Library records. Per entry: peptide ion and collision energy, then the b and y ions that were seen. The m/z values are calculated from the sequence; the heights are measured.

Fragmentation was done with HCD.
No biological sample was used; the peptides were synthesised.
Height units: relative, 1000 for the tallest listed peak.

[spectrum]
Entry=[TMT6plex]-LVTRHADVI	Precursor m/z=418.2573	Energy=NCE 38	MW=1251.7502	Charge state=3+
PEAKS
132.102 / 120 = y1
231.170 / 20 = y2
343.254 / 50 = b1
350.239 / 100 = b4(2+)
418.769 / 130 = b5(2+)
442.323 / 30 = b2
454.287 / 80 = b6(2+)
511.801 / 1000 = b7(2+)
543.370 / 20 = b3
699.471 / 30 = b4

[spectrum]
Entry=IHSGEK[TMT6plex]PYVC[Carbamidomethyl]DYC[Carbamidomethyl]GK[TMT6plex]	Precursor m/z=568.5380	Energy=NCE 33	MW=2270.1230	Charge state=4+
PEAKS
217.152 / 20 = y2(2+)
251.150 / 230 = b2
297.168 / 160 = y3(2+)
326.857 / 10 = b7(3+)
338.182 / 40 = b3
376.276 / 350 = y1
378.699 / 30 = y4(2+)
381.212 / 20 = b8(3+)
414.234 / 30 = b9(3+)
433.297 / 1000 = y2
441.256 / 210 = b6(2+)
489.782 / 40 = b7(2+)
524.246 / 20 = b5
560.275 / 20 = b12(3+)
571.314 / 300 = b8(2+)
593.328 / 680 = y3
620.848 / 300 = b9(2+)
626.316 / 30 = y11(3+)
700.863 / 60 = b10(2+)
756.391 / 80 = y4
758.377 / 350 = b11(2+)
839.908 / 80 = b12(2+)
871.418 / 40 = y5
881.504 / 50 = b6

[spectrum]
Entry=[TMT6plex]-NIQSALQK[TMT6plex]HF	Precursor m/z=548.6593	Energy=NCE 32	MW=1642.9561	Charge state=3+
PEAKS
166.086 / 10 = y1
303.145 / 380 = y2
330.705 / 60 = y3(2+)
344.213 / 50 = b1
394.734 / 90 = y4(2+)
451.276 / 120 = y5(2+)
457.297 / 80 = b2
486.795 / 30 = y6(2+)
530.311 / 20 = y7(2+)
585.356 / 100 = b3
594.340 / 20 = y8(2+)
650.882 / 20 = y9(2+)
660.403 / 180 = y3
671.416 / 1000 = b8(2+)
739.946 / 30 = b9(2+)
743.425 / 370 = b5
788.462 / 140 = y4
856.509 / 110 = b6
901.546 / 60 = y5
972.583 / 10 = y6
984.568 / 30 = b7
1059.615 / 20 = y7

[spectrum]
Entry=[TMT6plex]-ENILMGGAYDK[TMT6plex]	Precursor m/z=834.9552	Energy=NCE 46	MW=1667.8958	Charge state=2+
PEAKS
359.213 / 630 = b1
376.276 / 320 = y1
473.256 / 1000 = b2
491.303 / 50 = y2
586.340 / 310 = b3
654.366 / 40 = y3
699.424 / 140 = b4
725.403 / 10 = y4
782.425 / 10 = y5
830.464 / 30 = b5
839.446 / 30 = y6
887.486 / 30 = b6
944.507 / 20 = b7
970.487 / 10 = y7

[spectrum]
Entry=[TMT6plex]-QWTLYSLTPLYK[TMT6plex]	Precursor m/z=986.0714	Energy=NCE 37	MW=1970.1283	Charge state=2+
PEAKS
358.229 / 630 = b1
376.276 / 400 = y1
539.339 / 360 = y2
544.308 / 280 = b2
645.356 / 470 = b3
652.423 / 50 = y3
714.421 / 40 = y10(2+)
749.476 / 1000 = y4
758.440 / 400 = b4
850.524 / 260 = y5
921.503 / 290 = b5
963.608 / 90 = y6
1008.535 / 270 = b6
1050.640 / 180 = y7
1121.619 / 100 = b7
1213.703 / 140 = y8
1222.667 / 180 = b8
1326.787 / 60 = y9
1427.835 / 50 = y10
1432.804 / 20 = b10
1595.867 / 10 = b11
1613.914 / 30 = y11

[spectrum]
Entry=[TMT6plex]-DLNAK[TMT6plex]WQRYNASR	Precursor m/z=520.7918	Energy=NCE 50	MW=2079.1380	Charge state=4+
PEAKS
175.119 / 800 = y1
262.151 / 120 = y2
333.188 / 150 = y3
345.197 / 1000 = b1
383.701 / 10 = y6(2+)
447.231 / 210 = y4
447.731 / 10 = y7(2+)
458.281 / 410 = b2
490.958 / 20 = b8(3+)
500.813 / 330 = b5(2+)
540.770 / 40 = y8(2+)
572.324 / 520 = b3
583.326 / 10 = b10(3+)
593.853 / 40 = b6(2+)
610.294 / 240 = y5
643.361 / 180 = b4
657.882 / 30 = b7(2+)

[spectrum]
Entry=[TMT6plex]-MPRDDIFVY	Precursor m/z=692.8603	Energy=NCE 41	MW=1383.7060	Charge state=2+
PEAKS
182.081 / 80 = y1
281.150 / 30 = y2
361.211 / 190 = b1
365.199 / 130 = b4(2+)
422.713 / 1000 = b5(2+)
479.255 / 110 = b6(2+)
552.789 / 130 = b7(2+)
602.323 / 10 = b8(2+)
729.392 / 20 = b4
844.418 / 220 = b5
957.503 / 50 = b6
1024.510 / 50 = y8
1104.571 / 40 = b7

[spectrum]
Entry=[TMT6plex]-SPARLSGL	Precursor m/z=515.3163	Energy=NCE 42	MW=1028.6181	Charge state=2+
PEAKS
132.102 / 349 = y1
189.123 / 453 = y2
276.155 / 163 = y3
317.202 / 1000 = b1
321.200 / 604 = b4(2+)
357.219 / 35 = y7(2+)
377.742 / 58 = b5(2+)
389.239 / 35 = y4
414.255 / 23 = b2
421.258 / 244 = b6(2+)
449.769 / 209 = b7(2+)
485.292 / 535 = b3
545.341 / 58 = y5
616.378 / 47 = y6
713.430 / 500 = y7

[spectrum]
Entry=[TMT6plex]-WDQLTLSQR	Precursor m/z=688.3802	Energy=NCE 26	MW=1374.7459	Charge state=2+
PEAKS
175.119 / 410 = y1
303.178 / 60 = y2
390.210 / 110 = y3
416.250 / 230 = b1
503.294 / 80 = y4
531.276 / 1000 = b2
604.341 / 120 = y5
659.335 / 220 = b3
717.425 / 100 = y6
772.419 / 240 = b4
845.484 / 900 = y7
873.467 / 330 = b5
960.511 / 400 = y8
986.551 / 270 = b6
1073.583 / 190 = b7
1201.641 / 140 = b8

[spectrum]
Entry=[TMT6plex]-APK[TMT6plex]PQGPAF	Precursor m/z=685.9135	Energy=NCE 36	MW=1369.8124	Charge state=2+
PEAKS
166.086 / 30 = y1
237.123 / 40 = y2
301.207 / 1000 = b1
334.176 / 170 = y3
391.198 / 230 = y4
398.260 / 60 = b2
426.789 / 40 = b4(2+)
490.818 / 700 = b5(2+)
519.256 / 40 = y5
519.329 / 770 = b6(2+)
535.813 / 60 = y8(2+)
567.855 / 140 = b7(2+)
603.374 / 420 = b8(2+)
616.309 / 830 = y6
755.518 / 260 = b3
973.567 / 80 = y7
980.629 / 70 = b5
1037.651 / 60 = b6
1070.620 / 680 = y8

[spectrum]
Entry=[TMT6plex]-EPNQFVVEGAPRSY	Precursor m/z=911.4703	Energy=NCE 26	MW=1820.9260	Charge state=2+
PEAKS
359.213 / 1000 = b1
456.266 / 20 = b2
522.267 / 120 = y4
570.308 / 40 = b3
593.304 / 30 = y5
650.326 / 380 = y6
698.367 / 70 = b4
732.367 / 100 = y13(2+)
777.417 / 110 = b12(2+)
779.368 / 90 = y7
820.933 / 80 = b13(2+)
845.435 / 90 = b5
878.437 / 110 = y8
944.504 / 120 = b6
977.505 / 70 = y9
1043.572 / 60 = b7
1124.573 / 50 = y10
1172.615 / 110 = b8
1229.636 / 20 = b9
1252.632 / 20 = y11
1300.673 / 50 = b10
1463.728 / 120 = y13

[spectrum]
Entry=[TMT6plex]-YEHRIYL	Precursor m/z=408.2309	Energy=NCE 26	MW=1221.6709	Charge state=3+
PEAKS
132.102 / 60 = y1
295.165 / 38 = y2
330.171 / 17 = b3(2+)
351.208 / 17 = y5(2+)
393.234 / 40 = b1
408.222 / 1000 = b4(2+)
464.764 / 136 = b5(2+)
522.276 / 57 = b2
546.295 / 213 = b6(2+)
564.350 / 43 = y4
659.335 / 4 = b3
701.409 / 13 = y5

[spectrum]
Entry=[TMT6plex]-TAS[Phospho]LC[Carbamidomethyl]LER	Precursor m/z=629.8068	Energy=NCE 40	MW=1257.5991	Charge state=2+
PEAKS
175.119 / 1000 = y1
304.162 / 80 = y2
331.218 / 180 = b1
402.255 / 120 = b2
417.246 / 100 = y3
577.276 / 70 = y4
690.360 / 120 = y5
842.368 / 20 = b5

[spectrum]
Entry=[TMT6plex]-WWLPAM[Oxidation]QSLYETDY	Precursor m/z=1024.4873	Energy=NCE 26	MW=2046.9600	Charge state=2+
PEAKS
182.081 / 127 = y1
297.108 / 79 = y2
398.156 / 143 = y3
416.250 / 63 = b1
527.198 / 63 = y4
602.329 / 222 = b2
690.262 / 79 = y5
715.413 / 1000 = b3
883.503 / 111 = b5
1030.538 / 111 = b6
1158.597 / 48 = b7
1245.629 / 63 = b8
1333.562 / 79 = y11
1358.713 / 143 = b9
1521.776 / 48 = b10